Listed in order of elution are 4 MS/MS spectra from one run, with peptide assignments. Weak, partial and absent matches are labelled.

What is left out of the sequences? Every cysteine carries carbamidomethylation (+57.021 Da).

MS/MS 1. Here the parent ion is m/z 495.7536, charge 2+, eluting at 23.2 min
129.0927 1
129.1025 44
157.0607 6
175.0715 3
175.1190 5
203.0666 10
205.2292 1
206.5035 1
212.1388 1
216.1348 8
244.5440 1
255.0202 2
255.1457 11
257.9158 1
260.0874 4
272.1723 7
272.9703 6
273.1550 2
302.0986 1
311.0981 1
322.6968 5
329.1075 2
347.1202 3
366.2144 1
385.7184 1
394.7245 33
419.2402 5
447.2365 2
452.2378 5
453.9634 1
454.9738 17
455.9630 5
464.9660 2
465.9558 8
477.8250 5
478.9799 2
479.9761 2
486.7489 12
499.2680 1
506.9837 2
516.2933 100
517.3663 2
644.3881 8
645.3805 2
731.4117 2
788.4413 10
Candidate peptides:
#1 SDGSKPFPR (confidence 0.99)
Share of listed intensity explained: 67%
Order not fixed by the main ion series: none
Marked peaks:
mz,ion
175.07,a(2)
175.12,y(1)
203.07,b(2)
216.13,int(SK)
255.15,y(2)-NH3
260.09,b(3)
272.17,y(2)
273.16,int(GSK)
322.70,y(5) 2+
329.11,b(4)-H2O
347.12,b(4)
366.21,y(6) 2+
385.72,y(7)-H2O 2+
394.72,y(7) 2+
419.24,y(3)
452.24,y(8) 2+
486.75,precursor-H2O 2+
499.27,y(4)-NH3
516.29,y(4)
644.39,y(5)
788.44,y(7)

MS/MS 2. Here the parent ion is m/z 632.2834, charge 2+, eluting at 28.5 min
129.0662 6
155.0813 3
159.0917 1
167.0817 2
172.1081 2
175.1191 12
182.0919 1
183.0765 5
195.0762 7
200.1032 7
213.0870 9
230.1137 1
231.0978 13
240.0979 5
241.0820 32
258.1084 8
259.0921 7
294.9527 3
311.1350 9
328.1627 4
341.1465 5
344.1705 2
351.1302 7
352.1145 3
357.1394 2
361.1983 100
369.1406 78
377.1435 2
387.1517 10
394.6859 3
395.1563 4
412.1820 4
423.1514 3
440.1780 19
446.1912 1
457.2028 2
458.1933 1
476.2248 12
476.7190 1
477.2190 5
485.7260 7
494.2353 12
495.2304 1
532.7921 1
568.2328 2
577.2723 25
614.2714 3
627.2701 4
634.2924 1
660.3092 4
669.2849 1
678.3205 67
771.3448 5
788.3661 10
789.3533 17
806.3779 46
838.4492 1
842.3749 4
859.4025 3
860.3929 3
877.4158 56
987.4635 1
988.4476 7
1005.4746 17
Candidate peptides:
#1 Q(+0.98)EQAQTTDWR (confidence 0.99)
Share of listed intensity explained: 84%
Order not fixed by the main ion series: Q1-E2
Marked peaks:
mz,ion
159.09,immonium W
172.11,int(QA-CO)
175.12,y(1)
200.10,int(QA)
230.11,int(QT)
231.10,a(2)
240.10,int(EQ-H2O)
241.08,b(2)-H2O
258.11,int(EQ)
259.09,b(2)
328.16,int(QAQ)
344.17,y(2)-NH3
361.20,y(2)
369.14,b(3)-H2O
387.15,b(3)
394.69,y(6)-H2O 2+
440.18,b(4)-H2O
446.19,int(QTTD)
457.20,int(EQAQ)
476.22,y(3)
494.24,y(8)-H2O 2+
568.23,b(5)-H2O
577.27,y(4)
660.31,y(5)-H2O
669.28,b(6)-H2O
678.32,y(5)
788.37,y(6)-H2O
789.35,y(6)-NH3
806.38,y(6)
859.40,y(7)-H2O
860.39,y(7)-NH3
877.42,y(7)
987.46,y(8)-H2O
988.45,y(8)-NH3
1005.47,y(8)

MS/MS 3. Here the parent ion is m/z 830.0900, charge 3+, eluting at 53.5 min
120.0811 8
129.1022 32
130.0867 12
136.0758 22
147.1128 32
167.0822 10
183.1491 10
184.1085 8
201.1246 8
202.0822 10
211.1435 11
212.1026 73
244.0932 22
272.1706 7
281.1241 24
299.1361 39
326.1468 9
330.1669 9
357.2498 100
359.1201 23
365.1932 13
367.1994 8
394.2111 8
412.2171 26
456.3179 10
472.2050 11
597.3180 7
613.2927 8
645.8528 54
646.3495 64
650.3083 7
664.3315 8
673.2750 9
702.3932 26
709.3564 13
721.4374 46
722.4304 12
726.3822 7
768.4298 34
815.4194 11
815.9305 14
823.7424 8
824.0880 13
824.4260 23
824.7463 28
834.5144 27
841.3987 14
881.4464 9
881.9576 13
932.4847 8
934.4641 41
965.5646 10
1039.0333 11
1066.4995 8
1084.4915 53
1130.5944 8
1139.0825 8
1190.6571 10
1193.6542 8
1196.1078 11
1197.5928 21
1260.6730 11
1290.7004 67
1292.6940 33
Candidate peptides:
#1 PNSLSNLDQ(+0.98)DLPNNMIHQVPIK (confidence 0.80)
#2 PNSLSNLDQDLPNNMIHQVPIK selected as M+1 (confidence 0.15)
Marked peaks for the leading candidate:
mz,ion
129.10,y(1)-H2O
130.09,y(1)-NH3
147.11,y(1)
183.15,int(LP-CO)
184.11,a(2)
201.12,int(SL)
202.08,int(NS)
211.14,int(LP)
212.10,b(2)
281.12,b(3)-H2O
299.14,b(3)
326.15,int(PNN)
357.25,y(3)
365.19,int(HQV)
394.21,b(4)-H2O
412.22,b(4)
456.32,y(4)
472.21,int(NLDQ(+0.98))
597.32,y(10) 2+
613.29,b(6)
645.85,y(11) 2+
646.35,y(11) 2+ 13C
702.39,y(12) 2+
709.36,b(7)-NH3
721.44,y(6)
726.38,b(7)
815.42,y(14)-H2O 2+
815.93,y(14)-NH3 2+
824.09,precursor-H2O 3+
824.43,y(14) 2+
834.51,y(7)
841.40,b(8)
881.96,y(15) 2+
965.56,y(8)
1039.03,y(18) 2+
1066.50,b(19) 2+
1139.08,y(20) 2+
1193.65,y(10)
1196.11,y(21) 2+
1290.70,y(11)

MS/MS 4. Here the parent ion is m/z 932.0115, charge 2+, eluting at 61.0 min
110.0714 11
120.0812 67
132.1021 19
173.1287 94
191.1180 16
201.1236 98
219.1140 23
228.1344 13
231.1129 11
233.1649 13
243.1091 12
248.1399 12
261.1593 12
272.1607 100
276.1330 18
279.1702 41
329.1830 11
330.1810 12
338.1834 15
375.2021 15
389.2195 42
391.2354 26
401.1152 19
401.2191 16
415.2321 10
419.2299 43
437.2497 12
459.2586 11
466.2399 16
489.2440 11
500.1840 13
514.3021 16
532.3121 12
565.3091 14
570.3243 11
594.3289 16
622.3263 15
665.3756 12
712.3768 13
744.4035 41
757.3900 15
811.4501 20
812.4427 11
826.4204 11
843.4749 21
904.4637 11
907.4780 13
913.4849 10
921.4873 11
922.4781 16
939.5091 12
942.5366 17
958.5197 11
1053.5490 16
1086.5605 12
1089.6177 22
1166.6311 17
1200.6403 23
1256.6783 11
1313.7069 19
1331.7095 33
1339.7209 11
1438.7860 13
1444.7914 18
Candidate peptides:
#1 TVAFLNQFVVHTVQFL (confidence 0.99)
Share of listed intensity explained: 76%
Order not fixed by the main ion series: T1-V2, N6-Q7, T12-Q14
Marked peaks:
mz,ion
110.07,immonium H
120.08,immonium F
132.10,y(1)
173.13,a(2)
191.12,int(AF-CO)
201.12,b(2)
219.11,int(AF)
228.13,int(LN)
243.11,int(NQ)
248.14,int(QF-CO)
261.16,y(2)-H2O
272.16,b(3)
276.13,int(QF)
279.17,y(2)
329.18,int(TVQ)
338.18,int(VHT)
375.20,int(FLN)
389.22,y(3)-H2O
391.24,a(4)
401.22,b(4)-H2O
419.23,b(4)
437.25,int(VVHT)
466.24,int(HTVQ)
489.24,int(NQFV)
514.30,b(5)-H2O
532.31,b(5)
744.40,y(6)
757.39,b(7)-NH3
843.47,y(7)
904.46,b(8)-NH3
921.49,b(8)
942.54,y(8)
1089.62,y(9)
1200.64,y(10)-NH3
1256.68,b(11)
1313.71,y(11)-H2O
1331.71,y(11)
1339.72,b(12)-H2O
1438.79,b(13)-H2O
1444.79,y(12)

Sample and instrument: The sample comes from Homo sapiens. Fragmented by HCD.